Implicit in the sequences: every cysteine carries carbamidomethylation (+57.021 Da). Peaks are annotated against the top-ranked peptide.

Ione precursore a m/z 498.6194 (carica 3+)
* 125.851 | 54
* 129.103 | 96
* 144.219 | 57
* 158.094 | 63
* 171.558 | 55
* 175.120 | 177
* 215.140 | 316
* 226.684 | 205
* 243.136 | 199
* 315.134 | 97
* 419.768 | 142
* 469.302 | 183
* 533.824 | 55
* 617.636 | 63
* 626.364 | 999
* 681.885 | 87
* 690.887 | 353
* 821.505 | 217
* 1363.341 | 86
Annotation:
626.364  y11++
690.887  y12++
215.140  a2+
821.505  y7-NH3+
243.136  b2+
469.302  y8++
175.120  y1+
419.768  y7++
681.885  y12-H2O++
158.094  y1-NH3+
533.824  y9++
Hits:
- LEANEVPRPVTLR - 99%
PTMs: none; Elemental formula: C65H112N20O20; Theoretical neutral mass: 1492.8362 Da; Bonds covered: 6 of 12; Source protein: 28S rRNA (cytosine(4447)-C(5))-methyltransferase (NOP2, P46087); Protein positions: 301-313; Measured neutral mass: 1492.836 Da; Peptide ends: one end was not made by the enzyme

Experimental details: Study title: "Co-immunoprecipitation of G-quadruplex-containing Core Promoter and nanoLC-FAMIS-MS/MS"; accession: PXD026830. The analysed material came from Homo sapiens. Experimental condition: strain: HEK293T; material: nuclear extract; extract: pull-down with biotinylated G4-containing core promoter DNA; treatment: vehicle (DMSO). Protease: trypsin. Setup: Orbitrap Exploris 480, HCD.